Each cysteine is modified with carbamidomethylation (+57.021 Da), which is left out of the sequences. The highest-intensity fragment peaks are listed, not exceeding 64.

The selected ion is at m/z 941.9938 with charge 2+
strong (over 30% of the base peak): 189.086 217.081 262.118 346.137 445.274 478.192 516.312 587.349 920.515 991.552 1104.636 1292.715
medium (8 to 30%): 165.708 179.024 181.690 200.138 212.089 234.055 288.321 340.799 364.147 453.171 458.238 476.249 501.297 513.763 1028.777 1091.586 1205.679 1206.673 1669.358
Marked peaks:
189.086 → a2
217.081 → b2
262.118 → internal FN
346.137 → b3-H2O
364.147 → b3
445.274 → y5
476.249 → internal TFNI
478.192 → b4
516.312 → y6
587.349 → y7
920.515 → y10
991.552 → y11
1104.636 → y12
1205.679 → y13
1206.673 → y13 M+1
1292.715 → y14
Possible identities: {"DTFNISTLASFVAAGAGIK": "very high, 99%"}
Mods: none
Elemental formula: C85H135N21O27
Mass error: -5.6 ppm
Intensity explained: 73%
Taxon: Flavobacterium johnsoniae
Measured neutral mass: 1881.973 Da

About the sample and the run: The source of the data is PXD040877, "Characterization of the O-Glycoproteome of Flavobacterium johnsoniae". Source species: Flavobacterium johnsoniae UW101. The sample: strain: UW101; material: soluble fraction; extract: SDS-PAGE gel bands, trypsin digest. Enzymatic digestion was performed using trypsin. The peptides were measured on Orbitrap Fusion Lumos.